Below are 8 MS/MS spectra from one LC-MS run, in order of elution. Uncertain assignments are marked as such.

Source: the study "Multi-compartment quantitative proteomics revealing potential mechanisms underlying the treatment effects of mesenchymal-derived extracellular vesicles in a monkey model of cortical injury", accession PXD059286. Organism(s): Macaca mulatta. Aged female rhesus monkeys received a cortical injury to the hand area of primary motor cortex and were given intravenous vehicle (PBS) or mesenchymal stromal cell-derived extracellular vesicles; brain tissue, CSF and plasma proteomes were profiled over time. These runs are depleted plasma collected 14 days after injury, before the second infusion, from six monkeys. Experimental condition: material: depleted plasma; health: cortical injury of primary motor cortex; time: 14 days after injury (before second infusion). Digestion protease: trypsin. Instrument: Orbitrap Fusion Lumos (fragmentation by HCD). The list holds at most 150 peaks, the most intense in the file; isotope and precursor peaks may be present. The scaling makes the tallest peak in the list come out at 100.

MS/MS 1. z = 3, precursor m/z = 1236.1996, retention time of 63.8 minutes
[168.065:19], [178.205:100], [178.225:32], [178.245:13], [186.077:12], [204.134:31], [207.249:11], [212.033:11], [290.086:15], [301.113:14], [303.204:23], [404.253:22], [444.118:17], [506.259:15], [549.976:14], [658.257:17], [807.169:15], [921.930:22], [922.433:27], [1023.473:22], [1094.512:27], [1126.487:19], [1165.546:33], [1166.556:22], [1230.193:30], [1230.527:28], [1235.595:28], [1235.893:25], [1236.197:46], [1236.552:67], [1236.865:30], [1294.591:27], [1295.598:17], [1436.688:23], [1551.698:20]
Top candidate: EGDC(cam)PVQSGKTWQDC(cam)DYKDAAEAATGEC(cam)TATVGK as its M+1 isotope (0.90)
Monoisotopic mass: 3704.5665 Da
Backbone bonds with an ion: 12 of 33
Precursor neutral mass: 3705.577 Da (M+1 peak)
Fragment matches:
204.13	y2
303.20	y3
404.25	y4
444.12	b4-18
658.26	b6
921.93	y18^2+
922.43	y9
1023.47	y10
1094.51	y11
1165.55	y12
1166.56	y12 13C
1230.19	precursor-17^3+
1230.53	precursor-17^3+ 13C
1294.59	y13
1295.60	y13 13C
1436.69	y15
1551.70	y16

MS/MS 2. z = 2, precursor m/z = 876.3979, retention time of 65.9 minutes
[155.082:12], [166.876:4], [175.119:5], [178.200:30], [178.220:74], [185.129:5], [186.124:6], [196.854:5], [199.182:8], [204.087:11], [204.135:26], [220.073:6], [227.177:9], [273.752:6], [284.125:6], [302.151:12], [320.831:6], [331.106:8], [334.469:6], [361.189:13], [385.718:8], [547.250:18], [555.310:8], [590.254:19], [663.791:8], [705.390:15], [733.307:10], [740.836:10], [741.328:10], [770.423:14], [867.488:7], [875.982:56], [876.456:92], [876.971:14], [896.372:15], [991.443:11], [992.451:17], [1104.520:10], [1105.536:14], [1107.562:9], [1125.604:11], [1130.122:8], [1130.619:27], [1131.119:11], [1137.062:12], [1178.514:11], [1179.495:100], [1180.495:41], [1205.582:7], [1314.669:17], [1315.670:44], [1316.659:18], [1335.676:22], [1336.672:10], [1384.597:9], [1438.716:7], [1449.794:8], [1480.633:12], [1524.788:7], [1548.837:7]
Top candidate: LASPGFPGEYAN(deam)DQER (0.98)
Monoisotopic mass: 1750.7798 Da
Backbone bonds with an ion: 8 of 15
Precursor neutral mass: 1750.781 Da
Fragment matches:
175.12	y1
185.13	b2
284.13	int. PGE
302.15	int. PGF
547.25	y4
590.25	y10^2+
663.79	y11^2+
733.31	y6
896.37	y7
1179.50	y10
1180.50	y10 13C
1480.63	y13

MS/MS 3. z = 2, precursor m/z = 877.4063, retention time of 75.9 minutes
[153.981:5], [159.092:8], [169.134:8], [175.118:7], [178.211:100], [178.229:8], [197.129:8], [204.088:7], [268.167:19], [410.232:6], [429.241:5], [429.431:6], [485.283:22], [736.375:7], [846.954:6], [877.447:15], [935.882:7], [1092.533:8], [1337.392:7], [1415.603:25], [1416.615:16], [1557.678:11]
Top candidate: PVAAPYC(cam)YTMDPNVR (0.90)
Monoisotopic mass: 1752.7964 Da
Backbone bonds with an ion: 5 of 14
Precursor neutral mass: 1752.798 Da
Fragment matches:
169.13	a2
175.12	y1
197.13	b2
268.17	b3
485.28	y4
1415.60	y11
1416.62	y11 13C
1557.68	y13

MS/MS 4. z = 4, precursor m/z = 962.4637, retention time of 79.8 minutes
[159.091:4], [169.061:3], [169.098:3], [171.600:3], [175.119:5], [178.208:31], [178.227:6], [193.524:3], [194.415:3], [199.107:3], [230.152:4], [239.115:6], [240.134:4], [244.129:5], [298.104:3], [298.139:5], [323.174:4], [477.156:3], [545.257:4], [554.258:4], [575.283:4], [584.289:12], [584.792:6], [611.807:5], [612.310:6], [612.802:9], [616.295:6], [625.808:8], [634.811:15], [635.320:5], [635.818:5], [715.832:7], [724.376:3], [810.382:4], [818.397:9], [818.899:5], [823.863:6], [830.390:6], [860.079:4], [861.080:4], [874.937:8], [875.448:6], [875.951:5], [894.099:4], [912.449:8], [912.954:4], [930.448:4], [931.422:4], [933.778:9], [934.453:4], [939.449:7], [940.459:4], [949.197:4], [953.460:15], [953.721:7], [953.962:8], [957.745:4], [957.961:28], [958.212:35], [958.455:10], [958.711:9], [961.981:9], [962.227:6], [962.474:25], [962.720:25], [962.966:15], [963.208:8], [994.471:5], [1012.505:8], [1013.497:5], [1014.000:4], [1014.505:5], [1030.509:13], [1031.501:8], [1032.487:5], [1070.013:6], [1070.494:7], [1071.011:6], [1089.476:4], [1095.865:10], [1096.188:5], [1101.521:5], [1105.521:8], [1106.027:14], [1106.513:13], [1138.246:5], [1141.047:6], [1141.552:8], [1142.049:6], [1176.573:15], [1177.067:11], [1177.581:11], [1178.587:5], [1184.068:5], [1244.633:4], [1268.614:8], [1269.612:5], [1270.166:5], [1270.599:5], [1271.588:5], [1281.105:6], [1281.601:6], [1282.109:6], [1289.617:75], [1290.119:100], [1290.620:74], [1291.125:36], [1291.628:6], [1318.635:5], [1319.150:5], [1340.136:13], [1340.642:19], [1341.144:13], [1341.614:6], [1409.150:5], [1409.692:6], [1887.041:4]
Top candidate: EGETKAVDTVHTPEAAANFELTFVGPQHAGSYRC(cam)R as its M+1 isotope (0.90)
Monoisotopic mass: 3844.8227 Da
Backbone bonds with an ion: 15 of 34
Precursor neutral mass: 3845.826 Da (M+1 peak)
Fragment matches:
169.06	b2-18
175.12	y1
199.11	int. TP
230.15	int. TK
239.12	int. HT
298.10	b3-18
298.14	int. PEA
545.26	b5
554.26	int. PEAAAN
575.28	b11-18^2+
584.29	b11^2+
584.79	b11^2+ 13C
616.30	b6
625.81	b12-18^2+
634.81	b12^2+
810.38	b16-17^2+
818.40	y14^2+
818.90	y14^2+ 13C
830.39	b8
860.08	y23^3+
874.94	y15^2+
930.45	y16-18^2+
931.42	b9
939.45	y16^2+
957.96	precursor-17^4+
958.21	precursor-17^4+ 13C
958.46	precursor-17^4+ 13C2
958.71	precursor-17^4+ 13C3
1012.51	b10-18
1030.51	b10
1070.01	y18^2+
1105.52	y19^2+
1106.03	b21^2+
1141.05	y20^2+
1141.55	y20^2+ 13C
1142.05	y20^2+ 13C2
1176.57	y21^2+
1177.07	y21^2+ 13C
1268.61	b12
1269.61	b12 13C
1270.60	y11-18
1271.59	y11-17
1281.11	y23-17^2+
1281.60	y23-17^2+ 13C
1282.11	y23-17^2+ 13C2
1289.62	y23^2+
1290.12	y23^2+ 13C
1290.62	y23^2+ 13C2
1291.13	y23^2+ 13C3
1340.14	y24^2+
1340.64	y24^2+ 13C
1341.14	y24^2+ 13C2

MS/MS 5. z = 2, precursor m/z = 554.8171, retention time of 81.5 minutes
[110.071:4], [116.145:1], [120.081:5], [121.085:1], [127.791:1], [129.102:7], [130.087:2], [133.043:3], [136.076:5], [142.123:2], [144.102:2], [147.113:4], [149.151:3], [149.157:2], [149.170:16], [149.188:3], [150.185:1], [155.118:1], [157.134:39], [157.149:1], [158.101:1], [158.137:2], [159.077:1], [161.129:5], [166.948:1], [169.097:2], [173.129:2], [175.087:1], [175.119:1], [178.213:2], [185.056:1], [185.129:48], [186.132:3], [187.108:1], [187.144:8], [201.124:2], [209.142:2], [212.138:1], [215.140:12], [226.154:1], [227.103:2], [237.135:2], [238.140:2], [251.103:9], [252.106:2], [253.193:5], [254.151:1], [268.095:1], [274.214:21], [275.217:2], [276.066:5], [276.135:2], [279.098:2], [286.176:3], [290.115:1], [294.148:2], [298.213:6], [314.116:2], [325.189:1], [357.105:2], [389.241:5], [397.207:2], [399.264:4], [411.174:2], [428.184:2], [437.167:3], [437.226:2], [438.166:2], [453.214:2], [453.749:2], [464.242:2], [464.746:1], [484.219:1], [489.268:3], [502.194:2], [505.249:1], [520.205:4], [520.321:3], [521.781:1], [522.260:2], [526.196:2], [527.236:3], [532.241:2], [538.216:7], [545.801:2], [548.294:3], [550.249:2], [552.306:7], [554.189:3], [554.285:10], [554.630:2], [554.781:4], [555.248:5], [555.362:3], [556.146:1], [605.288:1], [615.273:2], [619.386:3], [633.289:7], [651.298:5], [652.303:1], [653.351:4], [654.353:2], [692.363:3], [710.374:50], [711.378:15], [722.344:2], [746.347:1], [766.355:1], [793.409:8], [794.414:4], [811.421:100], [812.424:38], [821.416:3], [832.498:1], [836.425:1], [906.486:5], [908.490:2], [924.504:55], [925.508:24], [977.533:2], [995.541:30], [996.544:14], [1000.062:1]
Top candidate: unidentified
Precursor neutral mass: 1107.620 Da

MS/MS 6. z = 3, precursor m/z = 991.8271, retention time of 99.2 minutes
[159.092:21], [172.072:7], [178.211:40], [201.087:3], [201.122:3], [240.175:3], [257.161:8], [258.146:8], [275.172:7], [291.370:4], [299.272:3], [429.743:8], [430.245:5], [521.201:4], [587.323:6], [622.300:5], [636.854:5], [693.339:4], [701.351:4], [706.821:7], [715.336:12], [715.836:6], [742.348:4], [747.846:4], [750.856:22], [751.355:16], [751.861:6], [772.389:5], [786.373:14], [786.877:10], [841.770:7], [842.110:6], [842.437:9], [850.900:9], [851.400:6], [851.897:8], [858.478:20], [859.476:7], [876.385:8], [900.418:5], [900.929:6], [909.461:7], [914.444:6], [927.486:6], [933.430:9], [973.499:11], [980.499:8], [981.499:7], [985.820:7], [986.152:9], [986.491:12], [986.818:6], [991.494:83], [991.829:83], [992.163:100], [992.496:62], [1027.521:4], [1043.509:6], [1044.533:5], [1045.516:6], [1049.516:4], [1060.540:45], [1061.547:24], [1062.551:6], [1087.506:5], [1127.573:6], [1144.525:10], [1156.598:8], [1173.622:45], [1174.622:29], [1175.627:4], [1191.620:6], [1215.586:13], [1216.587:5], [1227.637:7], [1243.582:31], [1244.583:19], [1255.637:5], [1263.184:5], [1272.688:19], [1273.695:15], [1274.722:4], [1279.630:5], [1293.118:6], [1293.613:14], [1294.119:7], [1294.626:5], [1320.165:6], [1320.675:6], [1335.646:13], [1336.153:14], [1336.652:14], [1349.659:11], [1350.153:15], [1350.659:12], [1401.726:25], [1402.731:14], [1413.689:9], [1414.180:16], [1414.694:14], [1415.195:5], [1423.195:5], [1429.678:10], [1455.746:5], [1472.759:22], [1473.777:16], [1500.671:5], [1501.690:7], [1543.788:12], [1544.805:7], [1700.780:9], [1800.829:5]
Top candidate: GNYDAAQRGPGGVWAAEVISDARENIQK as its M+1 isotope (0.99)
Monoisotopic mass: 2971.4536 Da
Backbone bonds with an ion: 18 of 27
Precursor neutral mass: 2972.459 Da (M+1 peak)
Fragment matches:
159.09	Imm-W
172.07	b2
201.09	int. AE
201.12	int. IS
257.16	y2-18
258.15	y2-17
275.17	y2
429.74	y7^2+
430.25	y7^2+ 13C
521.20	b5
587.32	y10^2+
622.30	b13^2+
636.85	y11^2+
706.82	b14-17^2+
715.34	b14^2+
715.84	b14^2+ 13C
742.35	b15-17^2+
750.86	b15^2+
751.36	b15^2+ 13C
751.86	b15^2+ 13C2
786.37	b16^2+
786.88	b16^2+ 13C
850.90	b17^2+
851.40	b17^2+ 13C
851.90	b17^2+ 13C2
858.48	y7
859.48	y7 13C
876.39	b8
900.42	b18^2+
933.43	b9
973.50	y8
985.82	precursor-17^3+
986.15	precursor-17^3+ 13C
986.49	precursor-17^3+ 13C2
986.82	precursor-17^3+ 13C3
991.49	precursor^3+
991.83	precursor^3+ 13C
992.16	precursor^3+ 13C2
992.50	precursor^3+ 13C3
1043.51	y9-17
1060.54	y9
1061.55	y9 13C
1062.55	y9 13C2
1087.51	b11
1144.53	b12
1156.60	y10-17
1173.62	y10
1174.62	y10 13C
1175.63	y10 13C2
1215.59	a13
1216.59	a13 13C
1243.58	b13
1244.58	b13 13C
1272.69	y11
1273.70	y11 13C
1293.12	b25^2+
1293.61	b25^2+ 13C
1294.12	b25^2+ 13C2
1294.63	b25^2+ 13C3
1349.66	b26^2+
1350.15	b26^2+ 13C
1350.66	b26^2+ 13C2
1401.73	y12
1402.73	y12 13C
1413.69	b27^2+
1414.18	b27^2+ 13C
1429.68	b14
1455.75	y13-17
1472.76	y13
1500.67	b15
1543.79	y14
1544.81	y14 13C
1700.78	b17

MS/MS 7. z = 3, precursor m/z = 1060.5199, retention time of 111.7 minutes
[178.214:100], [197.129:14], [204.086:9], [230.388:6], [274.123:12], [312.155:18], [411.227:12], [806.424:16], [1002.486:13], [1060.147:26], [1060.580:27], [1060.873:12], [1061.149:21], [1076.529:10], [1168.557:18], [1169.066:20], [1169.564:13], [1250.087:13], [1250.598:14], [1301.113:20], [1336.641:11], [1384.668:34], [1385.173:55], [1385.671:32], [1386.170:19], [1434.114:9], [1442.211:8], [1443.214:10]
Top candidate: VPVDPATYGQFYGGDSYIILYNYRHGGR as its M+1 isotope (0.60); or none of these (0.40)
Precursor neutral mass: 3178.538 Da (M+1 peak)
Fragment matches:
197.13	b2
312.16	int. PVD
411.23	b4
806.42	y13^2+
1002.49	y17^2+
1168.56	y20^2+
1169.07	y20^2+ 13C
1169.56	y20^2+ 13C2
1250.09	y21^2+
1250.60	y21^2+ 13C
1384.67	y24^2+
1385.17	y24^2+ 13C
1385.67	y24^2+ 13C2
1386.17	y24^2+ 13C3

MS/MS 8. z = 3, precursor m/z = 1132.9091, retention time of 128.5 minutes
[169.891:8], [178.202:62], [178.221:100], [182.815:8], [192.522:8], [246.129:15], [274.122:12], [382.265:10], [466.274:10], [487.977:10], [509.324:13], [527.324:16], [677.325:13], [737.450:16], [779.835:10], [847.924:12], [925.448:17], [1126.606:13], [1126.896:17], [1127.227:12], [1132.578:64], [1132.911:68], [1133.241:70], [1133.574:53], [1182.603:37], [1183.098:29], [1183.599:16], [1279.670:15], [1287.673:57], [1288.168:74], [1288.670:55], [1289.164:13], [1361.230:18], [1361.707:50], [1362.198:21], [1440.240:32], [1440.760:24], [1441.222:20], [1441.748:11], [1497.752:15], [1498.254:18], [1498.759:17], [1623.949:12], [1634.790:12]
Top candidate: C(cam)LKDGTFPLPIGQSVTVTRDLEGTYLC(cam)QAR as its M+1 isotope (0.60); or none of these (0.40)
Precursor neutral mass: 3395.705 Da (M+1 peak)
Fragment matches:
246.13	a2
274.12	b2
1126.90	precursor-17^3+
1127.23	precursor-17^3+ 13C
1132.58	precursor^3+
1132.91	precursor^3+ 13C
1133.24	precursor^3+ 13C2
1133.57	precursor^3+ 13C3
1182.60	y21^2+
1183.10	y21^2+ 13C
1183.60	y21^2+ 13C2
1287.67	y23^2+
1288.17	y23^2+ 13C
1288.67	y23^2+ 13C2
1289.16	y23^2+ 13C3
1440.24	y26^2+
1497.75	y27^2+
1498.25	y27^2+ 13C
1498.76	y27^2+ 13C2